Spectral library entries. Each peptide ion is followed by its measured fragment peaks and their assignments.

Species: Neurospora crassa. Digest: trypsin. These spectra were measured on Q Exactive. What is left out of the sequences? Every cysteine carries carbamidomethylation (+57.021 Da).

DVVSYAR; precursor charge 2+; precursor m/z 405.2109
101.072:6
110.072:17
112.088:7 <imm. R-17>
114.067:2
115.087:5
116.071:3
127.087:11
129.103:42
130.087:6
136.076:24 <imm. Y>
141.103:2
142.087:8
143.082:2
143.118:11
144.077:2
147.113:8
157.109:2 <y1-18>
158.093:9 <y1-17>
159.092:3
169.098:9
170.060:2
172.072:22
175.119:48 <y1>
187.108:100 <a2>
197.164:3
215.104:21 <b2>
223.109:6 <int. SY-28>
226.120:2
229.130:11 <y2-17>
249.162:2
251.104:3 <int. SY>
254.114:2
258.091:2
262.669:6
271.140:3
271.183:8
272.136:2
307.145:6
322.141:2 <int. SYA>
332.161:3
337.063:2
370.212:3
385.259:2
387.242:3
392.192:3 <y3-17>
397.737:2
403.252:2
409.220:7 <y3>
416.259:3
479.226:3 <y4-17>
496.252:32 <y4>
503.294:8
515.329:3
516.334:6
524.334:12
531.289:3
541.357:7
577.309:3 <y5-18>
578.299:2 <y5-17>
595.320:51 <y5>
640.353:3
679.403:13
680.396:3
715.368:2
Estimated probability: 90%

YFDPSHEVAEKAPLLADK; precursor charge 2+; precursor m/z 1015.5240
110.072:36 <imm. H>
117.103:11
129.103:53 <y1-18>
136.077:44 <imm. Y>
147.113:30 <y1>
159.092:28
169.097:10 <int. AP>
175.119:34
183.150:32 <int. PL-28>
191.085:9
211.107:8
211.145:42 <int. PL>
219.080:26
225.783:8
226.118:12
228.134:14
244.166:34
262.140:41 <y2>
267.109:11 <int. HE>
282.181:8 <int. APL>
283.142:50 <a2>
287.136:11
290.119:8
311.140:9 <b2>
315.145:16
320.588:8
324.229:12 <int. PLL>
333.178:50 <y3>
345.213:29
382.135:9
395.265:15 <int. APLL>
418.560:7
426.164:10 <b3>
430.211:9
446.261:44 <y4>
451.194:31 <int. PSHE>
510.292:28 <int. PLLAD>
518.203:11
550.264:26 <int. PSHEV>
621.298:14 <int. PSHEVA>
653.330:10
656.399:100 <y6>
710.890:15 <y13(2+)>
727.427:32 <y7>
744.395:7
750.348:9
754.391:9
773.414:9
780.322:8
802.941:47 <y15(2+)>
855.532:11 <y8>
862.484:46
863.477:12
876.346:41 <b7>
931.461:9
949.467:11
975.408:30 <b8>
984.560:12 <y9>
997.548:12
1046.461:10 <b9>
1055.603:24 <y10>
1154.669:35 <y11>
1175.472:10
1356.736:10
Estimated probability: 90%

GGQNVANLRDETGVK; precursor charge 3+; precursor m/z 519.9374
101.072:64 <imm. Q>
110.072:21
115.051:54 <b2>
120.082:17
129.066:5
129.103:83 <y1-18>
130.087:71 <y1-17>
132.078:8
136.076:14
141.103:47
147.113:100 <y1>
155.081:5
166.063:6
169.098:20
173.129:7
175.119:39
186.089:18 <int. GQ>
186.124:38 <int. NV-28>
198.089:6
214.120:7 <int. NV>
215.118:6 <a3>
215.139:12
226.083:21 <b3-17>
243.110:17 <b3>
246.159:5
246.183:20 <y2>
251.152:24
280.130:9
294.182:27
303.204:7 <y3>
350.222:5
357.154:8 <b4>
394.172:8
404.253:19 <y4>
411.200:7
422.173:5
459.261:8 <y8(2+)>
475.284:7
475.922:5
484.763:7
491.303:9
502.282:17
516.282:21 <y9(2+)>
533.293:5 <y5>
549.274:14
551.798:72 <y10(2+)>
570.305:5
601.332:33 <y11(2+)>
649.848:6 <y12-17(2+)>
658.355:25 <y12(2+)>
699.346:6
713.867:8 <y13-17(2+)>
774.409:6
787.393:5 <y7-17>
810.359:7
857.416:23
871.466:59
928.487:21
956.475:29
1014.530:6 <y9-17>
1031.537:6
1070.538:8
1102.583:16 <y10>
1141.584:7
Estimated probability: 99%